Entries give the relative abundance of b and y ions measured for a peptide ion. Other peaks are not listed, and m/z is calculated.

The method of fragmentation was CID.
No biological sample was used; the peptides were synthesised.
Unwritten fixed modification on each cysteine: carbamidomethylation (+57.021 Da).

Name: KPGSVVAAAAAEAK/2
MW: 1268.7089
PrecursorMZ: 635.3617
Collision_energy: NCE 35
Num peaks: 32
218.1499 32 y_2+
226.1550 21 b_2+
283.1765 3 b_3+
347.1925 8 y_3+
370.2085 5 b_4+
391.2320 8 b_9++
418.2296 19 y_4+
426.7505 8 b_10++
450.7611 2 y_10++
462.2691 5 b_11++
469.2769 23 b_5+
489.2667 18 y_5+
494.2771 3 y_11++
522.7878 3 y_12++
526.7904 35 b_12++
560.3038 24 y_6+
562.3090 19 b_13++
568.3453 18 b_6+
571.3142 94 y_13++
639.3824 5 b_7+
702.3781 63 y_8+
710.4196 13 b_8+
781.4567 18 b_9+
801.4465 79 y_9+
852.4938 24 b_10+
900.5149 24 y_10+
923.5309 24 b_11+
987.5469 27 y_11+
1044.5684 69 y_12+
1052.5735 100 b_12+
1123.6106 42 b_13+
1141.6212 79 y_13+

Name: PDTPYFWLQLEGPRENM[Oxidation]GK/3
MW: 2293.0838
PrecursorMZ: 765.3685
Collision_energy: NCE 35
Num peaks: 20
314.1347 11 b_3+
452.7189 10 y_8++
517.2402 2 y_9++
573.7822 5 y_10++
574.2507 4 b_5+
637.8115 6 y_11++
694.3536 20 y_12++
721.3192 5 b_6+
787.3932 19 y_13++
847.4091 2 y_7+
860.9274 28 y_14++
904.4305 3 y_8+
907.3985 2 b_7+
942.4591 14 y_15++
990.9855 100 y_16++
1020.4825 1 b_8+
1033.4731 2 y_9+
1041.5093 30 y_17++
1074.4963 2 b_18++
1099.0228 11 y_18++

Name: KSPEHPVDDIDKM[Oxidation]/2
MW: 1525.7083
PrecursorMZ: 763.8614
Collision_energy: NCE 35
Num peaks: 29
294.1482 19 y_2+
388.2085 4 b_7++
409.1751 13 y_3+
442.2296 13 b_4+
503.2354 4 b_9++
522.2592 23 y_4+
543.2502 15 y_9++
559.7775 6 b_10++
579.2885 68 b_5+
607.7715 6 y_10++
617.2910 30 b_11++
637.2861 36 y_5+
656.2979 96 y_11++
676.3413 6 b_6+
681.3384 62 b_12++
699.8139 100 y_12++
752.3131 17 y_6+
775.4097 11 b_7+
851.3815 2 y_7+
890.4366 40 b_8+
948.4343 87 y_8+
1005.4636 32 b_9+
1085.4932 23 y_9+
1118.5476 28 b_10+
1214.5358 2 y_10+
1233.5746 57 b_11+
1311.5885 15 y_11+
1361.6696 21 b_12+
1398.6206 4 y_12+

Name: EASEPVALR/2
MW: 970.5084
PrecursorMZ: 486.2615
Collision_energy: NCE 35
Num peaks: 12
175.1190 7 y_1+
201.0870 2 b_2+
278.1843 10 y_5++
288.1190 12 b_3+
342.7056 2 y_6++
359.2401 23 y_3+
386.2216 5 y_7++
417.1616 5 b_4+
458.3085 3 y_4+
555.3613 100 y_5+
684.4039 3 y_6+
771.4359 8 y_7+

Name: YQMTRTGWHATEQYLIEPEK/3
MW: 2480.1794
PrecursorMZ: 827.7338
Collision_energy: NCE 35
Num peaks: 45
276.1554 3 y_2+
292.1292 7 b_2+
340.6629 1 b_5++
373.2082 44 y_3+
391.1867 3 b_6++
423.1697 2 b_3+
446.2448 1 y_7++
502.2508 17 y_4+
510.2740 1 y_8++
512.7371 3 b_8++
524.2173 1 b_4+
574.7953 1 y_9++
581.2665 53 b_9++
615.3348 12 y_5+
616.7851 61 b_10++
660.8377 1 y_11++
667.3090 16 b_11++
680.3185 6 b_5+
728.4189 20 y_6+
729.3672 20 y_12++
731.8303 24 b_12++
781.3661 8 b_6+
795.8596 33 b_13++
838.3876 3 b_7+
877.3912 33 b_14++
891.4822 26 y_7+
901.4414 6 y_15++
933.9332 51 b_15++
979.4919 4 y_16++
990.4753 57 b_16++
1019.5408 21 y_8+
1024.4669 29 b_8+
1030.0157 5 y_17++
1054.9966 100 b_17++
1095.5360 58 y_18++
1103.5229 1 b_18++
1148.5834 17 y_9+
1159.5653 6 y_19++
1161.5259 10 b_9+
1168.0442 8 b_19++
1232.5630 6 b_10+
1249.6311 42 y_10+
1320.6682 24 y_11+
1333.6106 2 b_11+
1457.7271 2 y_12+

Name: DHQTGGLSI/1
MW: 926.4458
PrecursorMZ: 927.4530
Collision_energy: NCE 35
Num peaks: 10
381.1517 13 b_3+
446.2609 1 y_5+
482.1994 10 b_4+
539.2208 6 b_5+
547.3086 4 y_6+
596.2423 16 b_6+
675.3672 16 y_7+
709.3264 100 b_7+
796.3584 47 b_8+
812.4261 18 y_8+

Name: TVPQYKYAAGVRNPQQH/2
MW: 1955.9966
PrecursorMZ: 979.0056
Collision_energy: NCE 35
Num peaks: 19
509.2467 3 y_4+
623.2896 2 y_5+
766.3918 3 y_13++
779.3907 7 y_6+
878.9475 100 y_15++
880.4564 6 b_7+
901.4708 10 b_16++
935.4806 8 y_8+
951.4935 1 b_8+
1006.5177 6 y_9+
1022.5306 2 b_9+
1077.5548 8 y_10+
1178.6205 1 b_11+
1240.6182 9 y_11+
1334.7216 3 b_12+
1368.7131 4 y_12+
1448.7645 4 b_13+
1531.7765 1 y_13+
1673.8759 1 b_15+

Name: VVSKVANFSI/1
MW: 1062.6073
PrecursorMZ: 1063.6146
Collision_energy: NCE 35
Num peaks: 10
414.2711 6 b_4+
513.3395 32 b_5+
584.3766 26 b_6+
650.3508 8 y_6+
698.4196 16 b_7+
778.4457 17 y_7+
845.4880 100 b_8+
865.4778 40 y_8+
932.5200 55 b_9+
964.5462 3 y_9+

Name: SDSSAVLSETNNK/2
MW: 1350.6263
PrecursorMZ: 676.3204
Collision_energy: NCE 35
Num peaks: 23
261.1557 1 y_2+
290.0983 2 b_3+
375.1987 5 y_3+
377.1303 1 b_4+
403.2061 1 y_7++
448.1674 14 b_5+
476.2463 11 y_4+
547.2358 27 b_6+
575.2910 15 y_11++
605.2889 15 y_5+
632.8044 3 y_12++
660.3199 24 b_7+
692.3210 67 y_6+
747.3519 6 b_8+
805.4050 100 y_7+
876.3945 5 b_9+
904.4734 67 y_8+
975.5106 11 y_9+
977.4422 4 b_10+
1062.5426 5 y_10+
1091.4851 2 b_11+
1149.5746 3 y_11+
1205.5281 1 b_12+

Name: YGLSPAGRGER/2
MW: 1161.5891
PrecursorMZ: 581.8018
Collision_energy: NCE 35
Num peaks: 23
175.1190 25 y_1+
221.0921 30 b_2+
304.1616 1 y_2+
323.1750 1 y_6++
334.1761 13 b_3+
361.1830 27 y_3+
371.7014 43 y_7++
415.2174 33 y_8++
421.2082 16 b_4+
430.2247 1 b_9++
471.7594 39 y_9++
500.2701 25 y_10++
517.2841 7 y_4+
518.2609 4 b_5+
645.3427 9 y_6+
646.3195 7 b_7+
742.3954 36 y_7+
802.4206 36 b_8+
829.4275 12 y_8+
859.4421 4 b_9+
942.5115 1 y_9+
988.4847 100 b_10+
999.5330 1 y_10+